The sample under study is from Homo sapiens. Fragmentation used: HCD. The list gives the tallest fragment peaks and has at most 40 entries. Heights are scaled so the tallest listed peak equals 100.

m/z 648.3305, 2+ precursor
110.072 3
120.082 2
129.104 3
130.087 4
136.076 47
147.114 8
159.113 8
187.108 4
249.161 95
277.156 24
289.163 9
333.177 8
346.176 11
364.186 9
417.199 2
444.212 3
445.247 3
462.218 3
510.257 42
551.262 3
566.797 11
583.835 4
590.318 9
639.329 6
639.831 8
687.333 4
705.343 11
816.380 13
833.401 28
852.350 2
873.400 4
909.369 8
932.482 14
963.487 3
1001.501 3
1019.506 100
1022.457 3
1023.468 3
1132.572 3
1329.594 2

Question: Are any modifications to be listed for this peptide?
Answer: No, none to report.

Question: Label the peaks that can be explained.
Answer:
y1 147.114
y3 333.177
y4 462.218
y5 590.318
y6 705.343
y7 833.401
y7++ 417.199
y8 932.482
y9 1019.506
y9++ 510.257
y10 1132.572
y10++ 566.797
b2 277.156
b3 364.186
b8 963.487
y1-H2O 129.104
y1-NH3 130.087
y4-H2O 444.212
y6-H2O 687.333
y7-NH3 816.380
y9-H2O 1001.501
b3-H2O 346.176
b4-H2O 445.247
a2 249.161
precursor-H2O++ 639.329
int SV-CO 159.113
int SV 187.108
immonium Y 136.076
precursor-H2O++ 13C 639.831

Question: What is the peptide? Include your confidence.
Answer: YISVQDKEGEK (confidence 99%)

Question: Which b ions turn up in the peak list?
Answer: b2, b3 and b8.

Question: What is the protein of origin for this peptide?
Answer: Protein PBDC1 (PBDC1, Q9BVG4), residues 159 to 169.

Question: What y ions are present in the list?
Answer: y1, y3, y4, y5, y6, y7, y8, y9 and y10.